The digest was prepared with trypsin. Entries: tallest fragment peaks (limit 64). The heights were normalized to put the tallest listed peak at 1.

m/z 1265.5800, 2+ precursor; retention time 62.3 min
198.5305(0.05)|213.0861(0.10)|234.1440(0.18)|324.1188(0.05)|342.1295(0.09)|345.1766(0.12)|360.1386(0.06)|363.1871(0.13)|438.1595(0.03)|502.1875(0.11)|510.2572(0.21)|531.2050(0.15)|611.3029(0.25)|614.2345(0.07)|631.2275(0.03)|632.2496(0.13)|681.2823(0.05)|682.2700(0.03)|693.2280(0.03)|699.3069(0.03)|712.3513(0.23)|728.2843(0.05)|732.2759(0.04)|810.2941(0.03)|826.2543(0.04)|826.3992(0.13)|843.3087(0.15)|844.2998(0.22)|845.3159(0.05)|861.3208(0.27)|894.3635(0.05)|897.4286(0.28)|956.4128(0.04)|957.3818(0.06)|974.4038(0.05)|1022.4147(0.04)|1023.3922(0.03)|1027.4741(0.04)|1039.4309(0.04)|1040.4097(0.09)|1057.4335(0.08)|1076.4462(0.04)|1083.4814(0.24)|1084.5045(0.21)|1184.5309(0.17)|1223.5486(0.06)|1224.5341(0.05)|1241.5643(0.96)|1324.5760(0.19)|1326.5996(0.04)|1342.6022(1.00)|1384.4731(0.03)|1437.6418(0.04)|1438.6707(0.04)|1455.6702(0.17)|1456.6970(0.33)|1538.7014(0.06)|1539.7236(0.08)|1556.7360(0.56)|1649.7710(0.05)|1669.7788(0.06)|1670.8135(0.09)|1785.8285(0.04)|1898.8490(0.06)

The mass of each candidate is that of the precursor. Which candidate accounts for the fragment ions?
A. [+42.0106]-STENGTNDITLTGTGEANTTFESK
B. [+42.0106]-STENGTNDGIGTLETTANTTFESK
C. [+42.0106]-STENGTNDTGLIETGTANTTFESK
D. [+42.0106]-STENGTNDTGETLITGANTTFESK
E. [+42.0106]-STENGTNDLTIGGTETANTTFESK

A: [+42.0106]-STENGTNDITLTGTGEANTTFESK.

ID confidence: 0.99
Matched peaks: {"1342.6022": "y13", "1241.5643": "y12", "1556.7360": "y15", "897.4286": "y8", "861.3208": "b8", "611.3029": "y5", "1083.4814": "y10", "712.3513": "y6", "844.2998": "b8-NH3", "510.2572": "y4", "234.1440": "y2", "1184.5309": "y11", "1455.6702": "y14", "531.2050": "b5", "843.3087": "b8-H2O", "632.2496": "b6", "363.1871": "y3", "826.3992": "y7", "345.1766": "y3-H2O", "213.0861": "b2-H2O", "342.1295": "b3-H2O", "1057.4335": "b10-H2O", "1539.7236": "y15-NH3", "614.2345": "b6-H2O", "1223.5486": "y12-H2O", "957.3818": "b9-NH3", "360.1386": "b3", "1224.5341": "y12-NH3", "728.2843": "b7-H2O", "974.4038": "b9", "1438.6707": "y14-NH3"}